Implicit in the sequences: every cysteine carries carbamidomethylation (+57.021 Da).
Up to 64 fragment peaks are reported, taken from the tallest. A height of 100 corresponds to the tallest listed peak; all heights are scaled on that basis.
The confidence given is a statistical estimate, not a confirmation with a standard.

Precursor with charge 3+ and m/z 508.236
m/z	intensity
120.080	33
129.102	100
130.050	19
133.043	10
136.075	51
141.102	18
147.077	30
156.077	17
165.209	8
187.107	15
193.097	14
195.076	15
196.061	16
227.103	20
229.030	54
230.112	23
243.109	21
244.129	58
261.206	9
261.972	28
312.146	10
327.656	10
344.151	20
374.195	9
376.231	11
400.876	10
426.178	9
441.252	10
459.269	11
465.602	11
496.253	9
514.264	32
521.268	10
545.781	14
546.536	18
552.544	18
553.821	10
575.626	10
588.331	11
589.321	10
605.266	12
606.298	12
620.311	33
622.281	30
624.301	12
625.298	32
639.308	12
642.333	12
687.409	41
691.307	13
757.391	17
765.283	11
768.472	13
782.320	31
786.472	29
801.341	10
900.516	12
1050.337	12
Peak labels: y2 at 243.109, y3 at 344.151, y5 at 514.264, b5 at 622.281, b6 at 782.320, y5-18 at 496.253, y6-18 at 624.301, y6-17 at 625.298, b5-17 at 605.266, b6-17 at 765.283, immonium C(cam) at 133.043, immonium Y at 136.075
Leading candidate: KYNTDCVQGLTHS
Confidence: 90%
Also possible: nothing close
Elemental formula: C63H99N19O23S | Matched intensity: 24% | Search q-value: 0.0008 | Source protein: Sodium/potassium-transporting ATPase subunit alpha-3 (ATP1A3, P13637) | Position in protein: 44-56 | Protein's organism: Homo sapiens | Measured neutral mass: 1521.686 Da | Order not fixed by the main ion series: K1-D5, V7-Q8, G9-L10, H12-S13

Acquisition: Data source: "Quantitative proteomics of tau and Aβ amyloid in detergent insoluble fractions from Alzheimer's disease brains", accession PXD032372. In terms of species, the sample is from Homo sapiens. Experimental condition: material: frontal cortex; clinical group: Alzheimer's disease. Proteolytic enzyme: Lys-N. The mass spectrometer used was Orbitrap Eclipse, with HCD as the fragmentation method.